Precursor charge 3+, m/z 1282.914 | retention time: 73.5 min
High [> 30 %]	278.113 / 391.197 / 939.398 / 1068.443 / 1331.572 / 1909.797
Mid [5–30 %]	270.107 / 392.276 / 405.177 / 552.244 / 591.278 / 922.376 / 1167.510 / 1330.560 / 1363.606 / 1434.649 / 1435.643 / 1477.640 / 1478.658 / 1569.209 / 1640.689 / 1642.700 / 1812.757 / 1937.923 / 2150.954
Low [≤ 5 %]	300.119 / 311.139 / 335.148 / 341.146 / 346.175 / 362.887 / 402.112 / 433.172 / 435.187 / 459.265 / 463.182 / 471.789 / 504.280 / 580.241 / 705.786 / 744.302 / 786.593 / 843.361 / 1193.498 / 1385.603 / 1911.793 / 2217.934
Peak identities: y2 335.148, y7 939.398, y8 1068.443, y9 1167.510, y10 1330.560, y11 1477.640, y12 1640.689, y14 1812.757, y15 1909.797, y18 2150.954, b2 278.113, b3 391.197, b4 504.280, b17 1937.923, y7-NH3 922.376, internal PGD 270.107, internal PSD 300.119, internal YF 311.139, internal APGD 341.146, internal PGDY 433.172, internal PSDY 463.182, internal PGDYF 580.241, internal PSDYK 591.278
First choice: YNLLPSDYKPFENDGLAPGDYFYVEPYNTEC[+57.0215]R 0.90
Mods: carbamidomethylation on C31; Formula: C176H244N40O56S; Calculated monoisotopic mass: 3845.7196 Da; Share of listed intensity explained: 76%; Cleavages seen: 13 of 31; Organism: Schistosoma mansoni; Measured neutral mass: 3845.720 Da; Order not fixed by the main ion series: Y1-N2, P5-D14, G15-A17, G19-D20, P26-E30, C31-R32

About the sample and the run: Organism(s): Schistosoma mansoni. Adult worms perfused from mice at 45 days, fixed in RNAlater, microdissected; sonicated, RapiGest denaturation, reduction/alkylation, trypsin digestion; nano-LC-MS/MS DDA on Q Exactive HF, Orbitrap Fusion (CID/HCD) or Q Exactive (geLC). Experimental condition: material: esophageal fragment; time: adult, 45 days after mouse infection. The peptides result from digestion with trypsin.